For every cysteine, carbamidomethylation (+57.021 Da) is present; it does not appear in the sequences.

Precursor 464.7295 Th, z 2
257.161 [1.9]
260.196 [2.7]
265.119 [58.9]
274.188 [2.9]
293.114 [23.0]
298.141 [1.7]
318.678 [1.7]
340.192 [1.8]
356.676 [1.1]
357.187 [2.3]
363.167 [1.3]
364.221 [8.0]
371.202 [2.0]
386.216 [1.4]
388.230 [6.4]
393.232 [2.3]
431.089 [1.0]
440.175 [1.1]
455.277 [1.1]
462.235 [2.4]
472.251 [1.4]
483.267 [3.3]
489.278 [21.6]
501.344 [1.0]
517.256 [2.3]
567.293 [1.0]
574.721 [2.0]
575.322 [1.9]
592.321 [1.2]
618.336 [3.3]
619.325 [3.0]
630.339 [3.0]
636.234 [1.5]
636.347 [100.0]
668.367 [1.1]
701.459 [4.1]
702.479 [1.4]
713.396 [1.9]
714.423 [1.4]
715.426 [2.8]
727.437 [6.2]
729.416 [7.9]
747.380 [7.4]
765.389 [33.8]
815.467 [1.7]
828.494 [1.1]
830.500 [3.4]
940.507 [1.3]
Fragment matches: 274.188 (y2), 388.230 (y3), 489.278 (y4), 636.347 (y5), 318.678 (y5(2+)), 765.389 (y6), 293.114 (b2), 257.161 (y2-17), 371.202 (y3-17), 472.251 (y4-17), 618.336 (y5-18), 619.325 (y5-17), 747.380 (y6-18), 265.119 (a2), 363.167 (internal FTN), 462.235 (internal FTNV)
Leading candidate: YEFTNVR 99%
Monoisotopic mass: 927.4450 Da; Error: -0.6 ppm; Intensity explained: 78%; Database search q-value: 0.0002; Protein match: Putative lipoprotein MlpA (mlpA, P38371); Protein positions: 145-151; Species: Myxococcus xanthus; Precursor neutral mass: 927.444 Da

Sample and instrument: The biological source of the sample is Myxococcus xanthus DK 1622. The sample: strain: DK1622 background; material: cells. Protein digestion was performed with trypsin. Peptides were fragmented with HCD and the spectra were recorded on Orbitrap Exploris 480.